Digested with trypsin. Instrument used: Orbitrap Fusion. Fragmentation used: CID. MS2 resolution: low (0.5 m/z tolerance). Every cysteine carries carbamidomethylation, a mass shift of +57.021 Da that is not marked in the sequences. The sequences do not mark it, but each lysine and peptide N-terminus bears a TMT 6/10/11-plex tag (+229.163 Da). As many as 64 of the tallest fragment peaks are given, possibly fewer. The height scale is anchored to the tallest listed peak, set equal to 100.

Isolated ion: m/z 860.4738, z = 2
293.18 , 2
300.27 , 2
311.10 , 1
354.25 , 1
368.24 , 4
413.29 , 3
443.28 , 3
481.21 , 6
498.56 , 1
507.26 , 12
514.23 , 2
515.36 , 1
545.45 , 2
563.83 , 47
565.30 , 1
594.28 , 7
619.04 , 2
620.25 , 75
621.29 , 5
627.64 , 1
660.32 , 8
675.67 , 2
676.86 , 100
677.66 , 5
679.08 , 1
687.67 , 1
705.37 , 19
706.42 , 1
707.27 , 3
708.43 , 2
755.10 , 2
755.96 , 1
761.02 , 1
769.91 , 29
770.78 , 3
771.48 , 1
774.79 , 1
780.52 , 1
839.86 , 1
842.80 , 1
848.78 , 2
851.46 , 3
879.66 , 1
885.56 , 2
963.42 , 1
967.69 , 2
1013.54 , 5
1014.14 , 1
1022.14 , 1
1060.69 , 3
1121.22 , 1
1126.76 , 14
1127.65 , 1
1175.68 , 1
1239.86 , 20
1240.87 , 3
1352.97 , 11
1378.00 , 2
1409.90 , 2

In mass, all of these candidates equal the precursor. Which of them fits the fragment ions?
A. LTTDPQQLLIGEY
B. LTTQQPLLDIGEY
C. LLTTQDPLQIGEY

A

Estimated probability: 99%
Ion assignments: [(1239.86, "b9"), (1126.76, "b8"), (1352.97, "b10"), (660.32, "b4"), (594.28, "y5"), (481.21, "y4"), (1013.54, "b7"), (368.24, "y3"), (851.46, "precursor-H2O^2"), (1060.69, "y9"), (707.27, "y6"), (1240.87, "b9 M+1"), (885.56, "b6"), (1378.00, "y12"), (1409.90, "b11"), (293.18, "y2-H2O"), (708.43, "y6 M+1"), (1127.65, "b8 M+1")]